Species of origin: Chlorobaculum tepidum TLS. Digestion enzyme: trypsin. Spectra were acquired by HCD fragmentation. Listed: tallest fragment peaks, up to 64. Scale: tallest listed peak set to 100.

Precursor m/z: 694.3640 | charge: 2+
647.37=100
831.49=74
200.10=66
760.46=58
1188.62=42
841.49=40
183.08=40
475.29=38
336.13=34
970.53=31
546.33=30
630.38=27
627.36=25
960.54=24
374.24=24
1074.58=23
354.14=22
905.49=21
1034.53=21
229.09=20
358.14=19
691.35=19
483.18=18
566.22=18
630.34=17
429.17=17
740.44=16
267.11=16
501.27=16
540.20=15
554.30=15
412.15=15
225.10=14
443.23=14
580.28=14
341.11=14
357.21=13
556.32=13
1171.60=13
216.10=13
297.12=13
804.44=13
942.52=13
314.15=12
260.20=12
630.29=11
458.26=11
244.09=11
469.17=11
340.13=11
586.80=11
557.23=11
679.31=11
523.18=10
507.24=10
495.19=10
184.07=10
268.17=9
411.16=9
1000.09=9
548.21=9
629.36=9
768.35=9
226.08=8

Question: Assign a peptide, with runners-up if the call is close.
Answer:
1. AQNNEAITATNLK | confident, 99%

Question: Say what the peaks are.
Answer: b2-NH3 at 183.08, b2 at 200.10, TN internal at 216.10, NE-H2O internal at 226.08, NN internal at 229.09, NE internal at 244.09, y2 at 260.20, b3-NH3 at 297.12, b3 at 314.15, NNE-H2O internal at 340.13, y3-NH3 at 357.21, NNE internal at 358.14, y3 at 374.24, b4-NH3 at 411.16, NNEA internal at 429.17, y4-NH3 at 458.26, y4 at 475.29, b5-NH3 at 540.20, y5 at 546.33, b5 at 557.23, y6-H2O at 629.36, y6 at 647.37, y7 at 760.46, y8 at 831.49, y9-H2O at 942.52, y9 at 960.54, y10 at 1074.58, y11-NH3 at 1171.60, y11 at 1188.62
Probable co-eluting peptide: ESHETLAIAM(ox)NR, 2+, precursor 694.34. Ions: b3 at 354.14, b4 at 483.18, y4 at 507.24, y6 at 691.35, b7 at 768.35, y7 at 804.44, y8 at 905.49, y9 at 1034.53